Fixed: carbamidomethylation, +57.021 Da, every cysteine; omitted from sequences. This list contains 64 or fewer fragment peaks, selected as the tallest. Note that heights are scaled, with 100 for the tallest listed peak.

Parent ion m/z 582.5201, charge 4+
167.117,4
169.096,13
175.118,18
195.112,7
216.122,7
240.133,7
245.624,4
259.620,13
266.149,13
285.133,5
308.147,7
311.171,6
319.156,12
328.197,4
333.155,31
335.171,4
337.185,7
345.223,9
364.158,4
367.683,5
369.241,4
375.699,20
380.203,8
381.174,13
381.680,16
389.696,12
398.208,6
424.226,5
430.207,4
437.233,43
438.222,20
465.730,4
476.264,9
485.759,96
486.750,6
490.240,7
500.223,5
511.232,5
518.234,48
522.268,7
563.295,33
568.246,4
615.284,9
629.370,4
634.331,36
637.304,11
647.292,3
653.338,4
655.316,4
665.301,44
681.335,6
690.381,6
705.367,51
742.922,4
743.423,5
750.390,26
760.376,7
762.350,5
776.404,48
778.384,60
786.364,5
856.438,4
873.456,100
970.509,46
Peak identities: 175.118 [y1 +R], 655.316 [y5], 786.364 [y6 +M], 518.234 [b4], 259.620 [b4++], 490.240 [y4-H2O], 245.624 [y4-H2O++], 637.304 [y5-H2O], 319.156 [y5-H2O++], 500.223 [b4-H2O], 665.301 [b13-H2O++], 762.350 [b15-H2O++]
Proposed peptide: MKEEAAVLAGEMSGHMFFADR
Probability correct: 60%
Lower-ranked matches: something unlisted (confidence 40%)

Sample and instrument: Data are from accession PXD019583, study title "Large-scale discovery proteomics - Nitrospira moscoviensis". Species of origin: Nitrospira moscoviensis. Conditions of this sample: run type: fraction series; strain: M-1; genome: NZ_CP011801.1; material: cells; medium: NOB mineral salts medium with nitrite; setting: membrane bioreactor, steady state; extract: soluble protein fraction, high pH reversed-phase fractionated; fraction: high pH fraction 8. The proteins had been digested by trypsin. MS instrument: Q Exactive.